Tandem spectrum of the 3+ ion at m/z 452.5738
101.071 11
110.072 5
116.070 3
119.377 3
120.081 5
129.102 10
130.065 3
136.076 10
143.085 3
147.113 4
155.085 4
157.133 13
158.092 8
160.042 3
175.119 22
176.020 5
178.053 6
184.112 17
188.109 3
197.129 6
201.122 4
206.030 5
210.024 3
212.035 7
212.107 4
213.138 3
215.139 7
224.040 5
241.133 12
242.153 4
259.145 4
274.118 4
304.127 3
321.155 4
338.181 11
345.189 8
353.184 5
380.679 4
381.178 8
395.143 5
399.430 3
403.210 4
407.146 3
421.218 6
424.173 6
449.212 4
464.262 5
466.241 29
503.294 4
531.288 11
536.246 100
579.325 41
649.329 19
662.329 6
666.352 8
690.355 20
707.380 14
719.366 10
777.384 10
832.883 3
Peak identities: 536.246: b(4), 579.325: y(4), 466.241: y(3), 175.119: y(1), 690.355: y(5)-NH3, 649.329: b(5), 707.380: y(5), 338.181: y(2), 101.071: Q immonium, 777.384: b(6), 136.076: Y immonium, 158.092: y(1)-NH3, 421.218: b(3), 403.210: b(3)-H2O, 321.155: y(2)-NH3, 449.212: y(3)-NH3
Sequence: RYTDIQLQYR (secure, 99%)
Modified residues: none
Molecular formula: C60H94N18O18
Calculated mass: 1354.6993 Da
Precursor mass error: +0.2 ppm
Bonds covered: 7 of 9
Measured neutral mass: 1354.700 Da

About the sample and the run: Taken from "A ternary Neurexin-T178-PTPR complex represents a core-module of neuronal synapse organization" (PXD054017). The study's record names Mus musculus and Rattus norvegicus. Sample conditions: genotype: T178B knockdown (shRNA); treatment: affinity purification with anti-PTPRS; method: Q Exactive HF-X, HCD top25. The proteins had been digested by trypsin.